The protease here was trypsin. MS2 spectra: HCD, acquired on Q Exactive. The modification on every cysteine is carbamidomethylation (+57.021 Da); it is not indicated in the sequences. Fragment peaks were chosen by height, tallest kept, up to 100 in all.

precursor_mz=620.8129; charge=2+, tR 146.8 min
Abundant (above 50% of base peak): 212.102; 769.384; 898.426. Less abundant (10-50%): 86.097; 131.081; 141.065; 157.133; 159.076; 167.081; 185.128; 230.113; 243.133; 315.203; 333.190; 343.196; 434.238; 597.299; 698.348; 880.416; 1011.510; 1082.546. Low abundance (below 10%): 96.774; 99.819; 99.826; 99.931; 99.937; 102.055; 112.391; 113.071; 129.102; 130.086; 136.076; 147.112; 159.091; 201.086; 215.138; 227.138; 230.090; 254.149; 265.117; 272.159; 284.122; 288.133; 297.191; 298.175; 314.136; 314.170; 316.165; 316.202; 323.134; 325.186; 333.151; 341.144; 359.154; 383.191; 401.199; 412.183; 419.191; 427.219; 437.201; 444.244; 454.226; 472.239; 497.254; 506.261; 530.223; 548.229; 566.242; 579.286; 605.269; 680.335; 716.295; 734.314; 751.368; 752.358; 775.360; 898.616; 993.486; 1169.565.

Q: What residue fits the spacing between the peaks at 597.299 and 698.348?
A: The match is threonine (T): gap 101.049, residue mass 101.048.

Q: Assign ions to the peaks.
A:
ion	m/z
imm(L/I)	86.097
imm(E)	102.055
y1-H2O	129.102
y1-NH3	130.086
a2	131.081
imm(Y)	136.076
b2-H2O	141.065
y1	147.112
int. AL-CO	157.133
b2	159.076
imm(W)	159.091
int. AL	185.128
int. EA	201.086
b3-H2O	212.102
int. LE-CO	215.138
b3	230.113
int. LE	243.133
int. SAL-H2O	254.149
int. TY	265.117
int. SAL	272.159
int. TW	288.133
int. ALE	314.170
a4	315.203
y2-NH3	316.165
b4-H2O	325.186
y2	333.190
b4	343.196
int. SALE	401.199
y3	434.238
int. ATYT	437.201
a5	444.244
b5-H2O	454.226
b5	472.239
y8-H2O^2	497.254
y8^2	506.261
y4-H2O	579.286
y4	597.299
y5-H2O	680.335
y5	698.348
y6-H2O	751.368
y6-NH3	752.358
y6	769.384
y7-H2O	880.416
y7	898.426
y8	1011.510
y9	1082.546

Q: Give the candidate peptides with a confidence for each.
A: ASALEATYTWK (0.99)

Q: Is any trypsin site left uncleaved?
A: No missed sites.

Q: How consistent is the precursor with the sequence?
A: Calculated m/z 620.8141 implies an error of -1.9 ppm.